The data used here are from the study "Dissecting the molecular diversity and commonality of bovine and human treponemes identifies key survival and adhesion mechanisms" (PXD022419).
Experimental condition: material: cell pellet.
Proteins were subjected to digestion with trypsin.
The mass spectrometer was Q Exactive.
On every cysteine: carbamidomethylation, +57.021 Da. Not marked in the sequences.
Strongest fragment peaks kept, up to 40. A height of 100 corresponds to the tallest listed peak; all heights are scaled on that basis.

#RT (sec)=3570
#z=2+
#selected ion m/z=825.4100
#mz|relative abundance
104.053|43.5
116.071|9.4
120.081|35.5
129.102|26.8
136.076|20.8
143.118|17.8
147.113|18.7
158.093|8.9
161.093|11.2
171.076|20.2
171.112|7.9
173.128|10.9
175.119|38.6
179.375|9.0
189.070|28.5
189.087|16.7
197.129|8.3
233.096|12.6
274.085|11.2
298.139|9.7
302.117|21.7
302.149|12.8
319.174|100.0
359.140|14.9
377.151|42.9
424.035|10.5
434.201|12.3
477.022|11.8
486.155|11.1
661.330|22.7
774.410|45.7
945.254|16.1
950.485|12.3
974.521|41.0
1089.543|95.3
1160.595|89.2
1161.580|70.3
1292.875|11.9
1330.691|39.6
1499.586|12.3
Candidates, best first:
* STMGIADTVINIDSGR, probability 99%
Modified residues: none; Calculated monoisotopic mass: 1648.8090 Da; Error: -2.2 ppm; Share of listed intensity explained: 70%; Backbone bonds with an ion: 11 of 15; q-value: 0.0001; Protein: ABC transporter ATP-binding protein (FUT82_04295, A0A0B7GTA9); Order not shown by the fragments: S1-T2, T8-V9, N11-I12, S14-G15
Explained peaks: imm(M) 104.053; int. GI-CO 143.118; y1-NH3 158.093; a2 161.093; b2-H2O 171.076; int. GI 171.112; y1 175.119; int. MG 189.070; b2 189.087; int. TM 233.096; b3-H2O 302.117; y3-NH3 302.149; y3 319.174; b4-H2O 359.140; b4 377.151; y4 434.201; y6 661.330; y7 774.410; y9 974.521; y10 1089.543; y11 1160.595; y13 1330.691